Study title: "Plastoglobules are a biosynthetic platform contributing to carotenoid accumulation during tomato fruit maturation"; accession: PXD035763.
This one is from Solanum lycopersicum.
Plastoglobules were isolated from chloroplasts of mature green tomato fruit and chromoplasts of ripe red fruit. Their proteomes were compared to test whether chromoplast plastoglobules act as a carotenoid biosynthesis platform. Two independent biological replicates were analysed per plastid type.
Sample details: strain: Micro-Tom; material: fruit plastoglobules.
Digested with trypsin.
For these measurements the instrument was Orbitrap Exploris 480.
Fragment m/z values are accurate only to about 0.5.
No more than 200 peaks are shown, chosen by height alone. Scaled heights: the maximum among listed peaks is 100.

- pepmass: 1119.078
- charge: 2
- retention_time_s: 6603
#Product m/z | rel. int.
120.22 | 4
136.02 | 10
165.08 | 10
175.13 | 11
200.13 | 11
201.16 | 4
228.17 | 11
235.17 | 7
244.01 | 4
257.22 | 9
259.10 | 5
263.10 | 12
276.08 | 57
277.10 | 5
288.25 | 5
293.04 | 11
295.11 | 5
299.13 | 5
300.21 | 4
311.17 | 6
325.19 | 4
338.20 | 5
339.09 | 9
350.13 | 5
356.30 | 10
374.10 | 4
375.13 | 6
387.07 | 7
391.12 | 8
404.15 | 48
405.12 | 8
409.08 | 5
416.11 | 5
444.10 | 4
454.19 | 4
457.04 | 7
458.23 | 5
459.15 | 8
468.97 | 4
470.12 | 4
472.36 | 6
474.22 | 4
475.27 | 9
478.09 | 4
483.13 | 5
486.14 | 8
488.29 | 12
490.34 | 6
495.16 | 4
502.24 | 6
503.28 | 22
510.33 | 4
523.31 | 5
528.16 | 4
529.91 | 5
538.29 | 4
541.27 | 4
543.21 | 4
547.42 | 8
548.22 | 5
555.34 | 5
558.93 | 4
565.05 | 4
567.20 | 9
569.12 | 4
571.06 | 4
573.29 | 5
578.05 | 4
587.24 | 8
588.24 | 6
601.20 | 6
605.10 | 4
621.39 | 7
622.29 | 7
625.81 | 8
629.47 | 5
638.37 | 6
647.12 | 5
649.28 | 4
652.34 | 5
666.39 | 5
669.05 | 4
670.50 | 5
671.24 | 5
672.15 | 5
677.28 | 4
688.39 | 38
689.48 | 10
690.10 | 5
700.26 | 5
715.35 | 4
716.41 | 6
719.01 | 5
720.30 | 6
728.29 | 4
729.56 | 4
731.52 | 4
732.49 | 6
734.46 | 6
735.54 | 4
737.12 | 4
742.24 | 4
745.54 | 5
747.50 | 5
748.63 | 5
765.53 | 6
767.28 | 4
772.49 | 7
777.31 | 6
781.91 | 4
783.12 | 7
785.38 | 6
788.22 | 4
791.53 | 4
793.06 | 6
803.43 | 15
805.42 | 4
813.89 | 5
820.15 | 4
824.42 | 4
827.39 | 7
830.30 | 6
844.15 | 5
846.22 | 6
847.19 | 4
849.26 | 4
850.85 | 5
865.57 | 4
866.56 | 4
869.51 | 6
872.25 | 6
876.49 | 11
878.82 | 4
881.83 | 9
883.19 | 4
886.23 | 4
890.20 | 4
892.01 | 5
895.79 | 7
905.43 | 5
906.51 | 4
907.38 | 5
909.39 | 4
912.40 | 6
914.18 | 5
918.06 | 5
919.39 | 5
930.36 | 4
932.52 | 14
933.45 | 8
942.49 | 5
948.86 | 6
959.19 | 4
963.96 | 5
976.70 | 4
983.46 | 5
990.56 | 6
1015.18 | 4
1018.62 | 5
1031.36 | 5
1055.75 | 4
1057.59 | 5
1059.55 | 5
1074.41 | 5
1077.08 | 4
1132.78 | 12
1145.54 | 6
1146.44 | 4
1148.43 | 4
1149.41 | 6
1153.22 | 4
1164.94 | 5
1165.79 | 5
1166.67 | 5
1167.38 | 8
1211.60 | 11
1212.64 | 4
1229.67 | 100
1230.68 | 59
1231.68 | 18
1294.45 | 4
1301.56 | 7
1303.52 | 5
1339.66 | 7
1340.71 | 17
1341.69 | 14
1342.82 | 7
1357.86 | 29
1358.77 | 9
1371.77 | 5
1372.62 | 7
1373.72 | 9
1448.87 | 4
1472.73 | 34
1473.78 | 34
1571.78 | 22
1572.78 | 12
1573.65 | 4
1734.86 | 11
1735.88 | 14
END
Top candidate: FQQVYVDQPTVEDTVSILR - firm
PTMs: none; Elemental formula: C100H157N25O33; Intensity explained: 44%; Bond coverage: 15 of 18; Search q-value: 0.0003; Stretches of unproven order: F1-Q2, T10-V11, S16-I17
Ions assigned:
136.02: immonium Y
175.13: y1
259.10: b2-NH3
276.08: b2
288.25: y2
387.07: b3-NH3
404.15: b3
405.12: b3 isotope
475.27: a4
486.14: b4-NH3
488.29: y4
503.28: b4
587.24: y5
638.37: a5
649.28: b5-NH3
666.39: b5
688.39: y6
689.48: y6 isotope
785.38: y7-H2O
803.43: y7
932.52: y8
933.45: y8 isotope
1132.78: y10
1211.60: y11-H2O
1229.67: y11
1230.68: y11 isotope
1339.66: y12-H2O
1340.71: y12-NH3
1341.69: y12-NH3 isotope
1357.86: y12
1358.77: y12 isotope
1472.73: y13
1473.78: y13 isotope
1571.78: y14
1572.78: y14 isotope
1734.86: y15
1735.88: y15 isotope